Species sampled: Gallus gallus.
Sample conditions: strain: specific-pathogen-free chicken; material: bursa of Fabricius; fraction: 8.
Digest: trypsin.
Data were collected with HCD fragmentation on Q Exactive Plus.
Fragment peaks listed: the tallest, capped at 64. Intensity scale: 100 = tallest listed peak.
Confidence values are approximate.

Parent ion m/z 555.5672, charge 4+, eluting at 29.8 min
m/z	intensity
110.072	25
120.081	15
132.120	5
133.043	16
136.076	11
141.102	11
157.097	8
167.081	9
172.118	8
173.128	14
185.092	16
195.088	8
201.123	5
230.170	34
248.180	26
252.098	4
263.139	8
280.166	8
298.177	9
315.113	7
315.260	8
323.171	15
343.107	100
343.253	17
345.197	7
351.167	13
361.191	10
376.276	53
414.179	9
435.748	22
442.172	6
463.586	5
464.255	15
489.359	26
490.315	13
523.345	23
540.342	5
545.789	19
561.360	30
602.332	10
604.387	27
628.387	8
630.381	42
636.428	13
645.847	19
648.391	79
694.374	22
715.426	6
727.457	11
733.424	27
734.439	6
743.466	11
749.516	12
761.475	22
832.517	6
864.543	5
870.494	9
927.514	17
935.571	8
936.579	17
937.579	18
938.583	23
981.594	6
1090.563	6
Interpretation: [+229.1629]-IFASIAPSIYGHEDIK[+229.1629]
How sure: 99%
Mass error: -0.3 ppm; Intensity explained: 60%; Residues whose order the peaks leave open: F2-A3
Assigned peaks:
m/z 110.07: Imm-H
m/z 120.08: Imm-F
m/z 136.08: Imm-Y
m/z 157.10: internal-PS-CO
m/z 167.08: internal-PS-H2O
m/z 173.13: internal-SI-CO
m/z 185.09: internal-PS
m/z 195.09: internal-GH
m/z 201.12: internal-SI
m/z 230.17: whole tag
m/z 280.17: internal-PSI-H2O
m/z 298.18: internal-PSI
m/z 315.26: a1+
m/z 343.25: b1+
m/z 376.28: y1+
m/z 435.75: y5++
m/z 464.26: y6++
m/z 489.36: y2+
m/z 545.79: y7++
m/z 561.36: b3+
m/z 602.33: y8++
m/z 604.39: y3+
m/z 630.38: b4-H2O+
m/z 645.85: y9++
m/z 648.39: b4+
m/z 694.37: y10++
m/z 733.42: y4+
m/z 743.47: b5-H2O+
m/z 761.48: b5+
m/z 832.52: b6+
m/z 870.49: y5+
m/z 927.51: y6+
m/z 1090.56: y7+